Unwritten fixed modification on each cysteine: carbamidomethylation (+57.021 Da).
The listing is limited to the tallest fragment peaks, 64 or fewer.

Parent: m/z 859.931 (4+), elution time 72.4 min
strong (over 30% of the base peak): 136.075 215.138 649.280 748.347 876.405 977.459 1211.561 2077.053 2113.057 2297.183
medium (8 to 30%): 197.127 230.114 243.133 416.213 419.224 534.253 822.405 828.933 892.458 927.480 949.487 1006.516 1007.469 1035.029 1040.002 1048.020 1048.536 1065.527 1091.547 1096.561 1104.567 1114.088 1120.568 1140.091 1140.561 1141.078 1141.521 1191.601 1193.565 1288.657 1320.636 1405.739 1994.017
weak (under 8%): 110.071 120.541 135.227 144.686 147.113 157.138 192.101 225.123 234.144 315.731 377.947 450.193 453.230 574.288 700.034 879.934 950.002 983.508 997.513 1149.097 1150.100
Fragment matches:
- 110.071: Imm-H
- 136.075: Imm-Y
- 147.113: y1
- 215.138: a2
- 225.123: b2-H2O
- 230.114: int. TQ
- 234.144: y2
- 243.133: b2
- 419.224: y4
- 453.230: b4-H2O
- 534.253: y5
- 649.280: y6
- 748.347: y7
- 822.405: b7
- 876.405: y8
- 892.458: b15++
- 949.487: b16++
- 977.459: y9
- 997.513: b17-H2O++
- 1006.516: b17++
- 1007.469: y18-H2O++
- 1048.020: b18-H2O++
- 1048.536: b18-NH3++
- 1065.527: y28+++
- 1104.567: b19-H2O++
- 1140.091: b20-H2O++
- 1149.097: b20++
- 1193.565: b10
- 1211.561: y11
- 1288.657: b11-H2O
- 1405.739: b12
- 1994.017: b17-H2O
- 2113.057: b18
- 2297.183: b20
Candidate: EIIDVDHSK[Acetyl]NLVIQHNNTIAYTQVDDNASK
Assignment confidence: 90%
Monoisotopic mass: 3435.6906 Da
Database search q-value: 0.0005
Order not fixed by the main ion series: E1-I2, I3-H7, S8-N10, L11-V12, I13-H15, N27-A28

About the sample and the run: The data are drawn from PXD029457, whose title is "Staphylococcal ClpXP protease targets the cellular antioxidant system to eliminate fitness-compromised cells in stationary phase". The sample originates from Staphylococcus aureus. The peptides come from proteins digested with trypsin. Tandem mass spectra were obtained on Orbitrap Fusion Lumos.